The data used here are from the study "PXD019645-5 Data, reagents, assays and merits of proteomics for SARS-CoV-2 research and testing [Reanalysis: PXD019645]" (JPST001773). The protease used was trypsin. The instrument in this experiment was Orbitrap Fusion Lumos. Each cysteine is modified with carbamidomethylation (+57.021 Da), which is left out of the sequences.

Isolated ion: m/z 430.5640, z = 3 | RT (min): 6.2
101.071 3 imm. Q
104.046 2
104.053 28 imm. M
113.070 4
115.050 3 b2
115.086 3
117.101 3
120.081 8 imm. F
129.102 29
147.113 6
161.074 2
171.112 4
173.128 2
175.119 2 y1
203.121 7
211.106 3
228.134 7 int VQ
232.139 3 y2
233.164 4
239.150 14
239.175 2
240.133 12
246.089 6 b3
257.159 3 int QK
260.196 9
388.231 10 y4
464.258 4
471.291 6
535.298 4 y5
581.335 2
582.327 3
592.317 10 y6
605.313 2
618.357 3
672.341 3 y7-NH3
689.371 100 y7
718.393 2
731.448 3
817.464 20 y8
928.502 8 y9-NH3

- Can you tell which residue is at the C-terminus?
  That is arginine (R).

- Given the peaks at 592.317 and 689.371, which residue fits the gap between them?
  That is a gap of 97.054, so it matches proline (P) (residue mass 97.053).

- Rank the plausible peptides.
  GGMVQKPGFGVGR
How sure: 0.99
Could also be: none

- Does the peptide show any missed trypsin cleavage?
  None present.